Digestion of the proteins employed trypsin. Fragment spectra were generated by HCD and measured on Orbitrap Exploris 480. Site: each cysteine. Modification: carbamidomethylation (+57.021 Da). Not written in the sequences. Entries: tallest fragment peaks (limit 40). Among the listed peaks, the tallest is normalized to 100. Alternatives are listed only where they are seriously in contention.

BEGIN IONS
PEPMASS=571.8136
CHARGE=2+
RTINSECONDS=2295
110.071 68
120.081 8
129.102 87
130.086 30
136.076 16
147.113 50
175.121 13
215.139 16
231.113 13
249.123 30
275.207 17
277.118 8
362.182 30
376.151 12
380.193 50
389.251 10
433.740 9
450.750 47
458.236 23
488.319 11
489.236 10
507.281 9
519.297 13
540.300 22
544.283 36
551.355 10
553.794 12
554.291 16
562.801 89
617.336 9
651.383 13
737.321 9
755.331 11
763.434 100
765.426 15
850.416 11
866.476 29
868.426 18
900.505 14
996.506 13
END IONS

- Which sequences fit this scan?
  ELHPDYLKK - very strong, 99%

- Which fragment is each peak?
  {"immonium H": 110.07, "y_1-H2O": 129.10, "y_1-NH3": 130.09, "immonium Y": 136.08, "y_1": 147.11, "a_2": 215.14, "y_2": 275.21, "b_3-H2O": 362.18, "int. PDY": 376.15, "b_3": 380.19, "y_7^2": 450.75, "int. PDYL": 489.24, "y_4": 551.36, "b_6-H2O": 737.32, "b_6": 755.33, "y_6": 763.43, "b_7-H2O": 850.42, "b_7": 868.43, "b_8": 996.51}

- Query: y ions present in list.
  y1, y2, y4, y6 and y7.

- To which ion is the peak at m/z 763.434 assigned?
  The ion observed at m/z 763.434 is y_6. It represents the last 6 residues (PDYLKK), charge 1+.

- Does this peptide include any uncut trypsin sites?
  1; cleavage was missed after K8.

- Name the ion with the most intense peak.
  Peak at m/z 763.434, assigned y_6: the last 6 residues (PDYLKK), charge 1+.